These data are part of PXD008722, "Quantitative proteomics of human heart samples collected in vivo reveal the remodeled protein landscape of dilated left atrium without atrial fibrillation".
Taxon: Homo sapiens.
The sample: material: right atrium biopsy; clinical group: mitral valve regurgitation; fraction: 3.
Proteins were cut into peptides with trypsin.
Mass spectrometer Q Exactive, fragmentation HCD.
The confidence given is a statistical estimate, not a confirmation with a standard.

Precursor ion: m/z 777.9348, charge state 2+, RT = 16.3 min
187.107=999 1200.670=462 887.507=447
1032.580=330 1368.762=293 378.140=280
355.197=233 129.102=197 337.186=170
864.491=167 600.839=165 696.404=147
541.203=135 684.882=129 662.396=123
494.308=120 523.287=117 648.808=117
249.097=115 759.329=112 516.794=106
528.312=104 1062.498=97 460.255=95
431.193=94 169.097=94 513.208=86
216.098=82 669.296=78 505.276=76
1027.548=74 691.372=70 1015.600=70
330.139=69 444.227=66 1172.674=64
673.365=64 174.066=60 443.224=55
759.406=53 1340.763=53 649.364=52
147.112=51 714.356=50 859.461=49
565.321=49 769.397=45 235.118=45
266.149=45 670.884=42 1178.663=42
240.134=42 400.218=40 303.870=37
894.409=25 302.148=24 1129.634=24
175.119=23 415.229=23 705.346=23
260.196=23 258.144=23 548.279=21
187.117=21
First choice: KEAAKPAPAPAPAPAPA (0.99)
Formula: C71H115N19O20; Mass error: -1.0 ppm; Share of listed intensity explained: 57%; Backbone bonds with an ion: 10 of 16; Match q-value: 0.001; From protein: Myosin light chain 4 (MYL4, P12829); Location: 10-26; Peptide ends: one end was not made by the enzyme; Order taken from the database: K1-E2, P6-A7, P8-A9, P10-A11, P16-A17
Annotation:
187.107 y2
355.197 y4
523.287 y6
691.372 y8
859.461 y10
1027.548 y12
258.144 b2
400.218 b4
528.312 b5
696.404 b7
864.491 b9
1032.580 b11
516.794 b11 2+
1129.634 b12
565.321 b12 2+
1200.670 b13
600.839 b13 2+
649.364 b14 2+
1368.762 b15
684.882 b15 2+
169.097 y2-H2O
337.186 y4-H2O
240.134 b2-H2O
1172.674 a13
1340.763 a15
266.149 internal-PAP
505.276 internal-PAPAPA